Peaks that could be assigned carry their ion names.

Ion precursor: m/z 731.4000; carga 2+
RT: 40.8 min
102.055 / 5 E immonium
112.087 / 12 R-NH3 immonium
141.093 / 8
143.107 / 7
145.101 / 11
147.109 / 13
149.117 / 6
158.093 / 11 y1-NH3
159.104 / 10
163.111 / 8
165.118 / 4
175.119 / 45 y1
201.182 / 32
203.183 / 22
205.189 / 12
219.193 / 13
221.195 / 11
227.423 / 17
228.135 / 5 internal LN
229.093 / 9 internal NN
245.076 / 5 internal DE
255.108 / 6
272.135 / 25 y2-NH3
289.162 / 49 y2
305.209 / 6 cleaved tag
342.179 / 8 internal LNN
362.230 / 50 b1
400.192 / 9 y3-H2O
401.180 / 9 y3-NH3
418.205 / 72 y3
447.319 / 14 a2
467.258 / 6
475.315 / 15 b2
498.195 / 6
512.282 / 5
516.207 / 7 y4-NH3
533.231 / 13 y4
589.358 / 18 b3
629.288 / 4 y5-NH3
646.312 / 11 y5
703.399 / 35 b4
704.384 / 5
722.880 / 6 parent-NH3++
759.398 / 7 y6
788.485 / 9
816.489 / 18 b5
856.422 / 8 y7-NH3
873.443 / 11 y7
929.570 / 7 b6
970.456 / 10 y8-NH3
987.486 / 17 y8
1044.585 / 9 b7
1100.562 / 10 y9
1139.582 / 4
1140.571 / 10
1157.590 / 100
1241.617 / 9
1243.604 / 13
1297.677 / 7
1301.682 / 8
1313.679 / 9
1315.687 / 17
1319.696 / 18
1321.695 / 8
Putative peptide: (itraq8)-GLNNLLDENR
Certainty: near certain, 99%
Mods: an iTRAQ 8-plex tag on the N-terminus
Formula: C54[13C]7H104N19[15N]O21
Calculated monoisotopic mass: 1460.7890 Da
Matched intensity: 57%
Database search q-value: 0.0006
Source protein: Cullin-4B (CUL4B, A0A452FK65)
Residues: 574-583
Species: Capra hircus
Residues whose order the peaks leave open: none

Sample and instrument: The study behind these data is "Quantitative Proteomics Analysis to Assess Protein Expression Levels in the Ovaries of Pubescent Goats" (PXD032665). The origin of the sample is Capra hircus. Conditions of this sample: strain: Anhui white goat; material: ovary; itraq mix: prepubertal and pubertal ovaries. The protein sample was treated with trypsin for digestion. Instrument = Q Exactive HF.